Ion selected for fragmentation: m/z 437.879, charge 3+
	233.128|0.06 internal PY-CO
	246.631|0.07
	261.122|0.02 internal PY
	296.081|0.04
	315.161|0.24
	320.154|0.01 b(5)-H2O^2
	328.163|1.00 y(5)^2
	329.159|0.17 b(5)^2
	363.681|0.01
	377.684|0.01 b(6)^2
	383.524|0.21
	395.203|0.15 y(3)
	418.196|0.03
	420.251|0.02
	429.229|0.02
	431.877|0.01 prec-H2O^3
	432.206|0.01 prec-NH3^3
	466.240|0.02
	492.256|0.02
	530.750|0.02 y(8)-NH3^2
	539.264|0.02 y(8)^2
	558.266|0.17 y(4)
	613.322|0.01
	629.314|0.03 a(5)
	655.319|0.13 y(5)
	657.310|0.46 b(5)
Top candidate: AYREHPYGRY
Estimated probability: 0.90
Runners-up: nothing close
Theoretical neutral mass: 1310.6156 Da
Intensity explained: 77%
Protein: KH domain-containing, RNA-binding, signal transduction-associated protein 1 (KHDRBS1, Q07666)
Organism: Homo sapiens
Observed mass: 1310.615 Da
Residues the ladder does not order: A1-Y2, R3-H5, G8-Y10

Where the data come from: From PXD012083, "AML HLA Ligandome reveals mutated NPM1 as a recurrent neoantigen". This sample is of Homo sapiens origin. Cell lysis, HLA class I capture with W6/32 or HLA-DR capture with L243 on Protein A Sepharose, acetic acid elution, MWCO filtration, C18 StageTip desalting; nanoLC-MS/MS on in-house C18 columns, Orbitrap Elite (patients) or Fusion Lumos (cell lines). Experimental condition: material: peripheral blood mononuclear cells; clinical group: acute myeloid leukemia; extract: HLA-bound peptides (immunoprecipitation). No protease was used to prepare these peptides. The data were collected using CID fragmentation.